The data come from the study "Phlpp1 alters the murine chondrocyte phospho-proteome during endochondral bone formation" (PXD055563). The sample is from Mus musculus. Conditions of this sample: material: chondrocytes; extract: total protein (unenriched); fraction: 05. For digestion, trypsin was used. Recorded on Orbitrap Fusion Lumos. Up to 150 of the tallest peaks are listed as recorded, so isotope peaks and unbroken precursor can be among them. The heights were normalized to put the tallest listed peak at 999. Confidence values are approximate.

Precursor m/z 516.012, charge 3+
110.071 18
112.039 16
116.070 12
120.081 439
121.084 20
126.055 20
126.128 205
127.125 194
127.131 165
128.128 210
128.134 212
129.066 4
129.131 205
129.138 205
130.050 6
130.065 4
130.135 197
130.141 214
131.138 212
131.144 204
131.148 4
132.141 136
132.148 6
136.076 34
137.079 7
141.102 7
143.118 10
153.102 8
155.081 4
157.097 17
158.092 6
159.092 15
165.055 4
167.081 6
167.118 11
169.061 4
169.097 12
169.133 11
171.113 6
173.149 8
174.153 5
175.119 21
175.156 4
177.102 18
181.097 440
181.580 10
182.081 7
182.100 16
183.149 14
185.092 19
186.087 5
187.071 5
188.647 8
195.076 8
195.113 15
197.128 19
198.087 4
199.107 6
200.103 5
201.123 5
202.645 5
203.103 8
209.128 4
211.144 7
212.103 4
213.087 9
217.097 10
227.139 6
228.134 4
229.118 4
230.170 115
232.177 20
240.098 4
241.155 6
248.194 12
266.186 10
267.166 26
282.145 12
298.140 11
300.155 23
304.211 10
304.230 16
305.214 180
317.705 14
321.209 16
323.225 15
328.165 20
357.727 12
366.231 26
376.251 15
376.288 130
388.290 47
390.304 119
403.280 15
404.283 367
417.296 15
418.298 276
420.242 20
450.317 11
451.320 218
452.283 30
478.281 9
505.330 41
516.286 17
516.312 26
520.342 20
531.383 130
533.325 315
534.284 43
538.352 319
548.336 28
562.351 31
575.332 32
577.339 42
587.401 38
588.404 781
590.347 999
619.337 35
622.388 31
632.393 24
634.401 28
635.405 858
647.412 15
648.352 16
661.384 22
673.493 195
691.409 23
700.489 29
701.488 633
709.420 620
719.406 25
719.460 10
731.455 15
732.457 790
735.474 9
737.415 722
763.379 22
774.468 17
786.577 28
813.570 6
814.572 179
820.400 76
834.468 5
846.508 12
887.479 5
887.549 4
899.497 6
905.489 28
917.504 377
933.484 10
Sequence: (tmtpro)-ILGILPPSK(tmtpro)
Confidence: 0.99
Mods: a TMTpro tag on the N-terminus and a TMTpro tag on K9 | Formula: C61[13C]14H130N12[15N]4O17 | From protein: E3 ubiquitin-protein ligase UBR4 (Ubr4, A2AN08) | Residues the ladder does not order: none
Fragment assignments:
* 635.405 = y3
* 732.457 = y4
* 588.404 = b3
* 701.488 = b4
* 538.352 = y2
* 418.298 = b1
* 451.320 = y1
* 130.141 = reporter
* 128.134 = reporter
* 131.138 = reporter
* 128.128 = reporter
* 126.128 = reporter
* 129.138 = reporter
* 129.131 = reporter
* 131.144 = reporter
* 130.135 = reporter
* 673.493 = a4
* 127.125 = reporter
* 305.214 = intact tag
* 814.572 = b5
* 127.131 = reporter
* 132.141 = reporter
* 531.383 = b2
* 390.304 = a1
* 786.577 = a5
* 520.342 = y2-H2O
* 185.092 = PS internal
* 157.097 = PS-CO internal
* 195.113 = PP internal
* 183.149 = LP-CO internal
* 357.727 = y4-H2O²⁺
* 282.145 = PPS internal
* 167.118 = PP-CO internal
* 143.118 = LG-CO internal
* 211.144 = LP internal
* 167.081 = PS-H2O internal
* 171.113 = LG internal
* 132.148 = reporter
* 131.148 = reporter